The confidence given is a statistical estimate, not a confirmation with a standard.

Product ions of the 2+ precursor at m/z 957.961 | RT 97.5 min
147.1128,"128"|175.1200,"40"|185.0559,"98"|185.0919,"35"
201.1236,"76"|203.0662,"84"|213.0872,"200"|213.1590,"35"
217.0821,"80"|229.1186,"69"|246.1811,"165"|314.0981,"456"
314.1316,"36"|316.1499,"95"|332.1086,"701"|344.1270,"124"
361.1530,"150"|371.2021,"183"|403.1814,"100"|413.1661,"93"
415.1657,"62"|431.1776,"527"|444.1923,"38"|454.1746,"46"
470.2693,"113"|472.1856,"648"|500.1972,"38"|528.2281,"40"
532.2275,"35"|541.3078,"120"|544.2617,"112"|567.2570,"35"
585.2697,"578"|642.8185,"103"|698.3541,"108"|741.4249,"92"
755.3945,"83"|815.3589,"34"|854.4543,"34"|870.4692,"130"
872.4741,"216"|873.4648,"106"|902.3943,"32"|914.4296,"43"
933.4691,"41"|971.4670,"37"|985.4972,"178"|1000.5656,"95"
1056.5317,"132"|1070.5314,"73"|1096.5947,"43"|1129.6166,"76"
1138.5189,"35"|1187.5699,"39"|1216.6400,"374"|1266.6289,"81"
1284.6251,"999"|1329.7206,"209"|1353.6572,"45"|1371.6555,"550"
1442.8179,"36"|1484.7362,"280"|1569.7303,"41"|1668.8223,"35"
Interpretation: DSEVLSPMADESLAVSHK (high, 99%)
Monoisotopic mass: 1913.9041 Da | Explained intensity: 59% | Bonds covered: 14 of 17 | Observed mass: 1913.907 Da | Order not shown by the fragments: D1-S2, S12-L13, S16-H17
Fragment matches: 147.1128: y1, 371.2021: y3, 470.2693: y4, 541.3078: y5, 741.4249: y7, 870.4692: y8, 985.4972: y9, 1056.5317: y10, 1187.5699: y11, 1284.6251: y12, 642.8185: y12 2+, 1371.6555: y13, 1484.7362: y14, 203.0662: b2, 332.1086: b3, 431.1776: b4, 544.2617: b5, 1353.6572: y13-H2O, 185.0559: b2-H2O, 314.0981: b3-H2O, 413.1661: b4-H2O, 403.1814: a4, 185.0919: int SP, 201.1236: int LS, 213.1590: int VL, 217.0821: int SE, 229.1186: int EV, 316.1499: int SEV, 415.1657: int PMAD

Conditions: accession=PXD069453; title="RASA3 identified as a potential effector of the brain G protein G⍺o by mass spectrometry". The biological source of the sample is Mus musculus. Sample details: material: whole brain lysate immunoprecipitate; treatment: anti-Gαo IP, GTPγS; dose: 100 µM nucleotide; extract: gel plug in-gel tryptic digest. Digestion protease: trypsin. The mass spectrometer was Q Exactive Plus.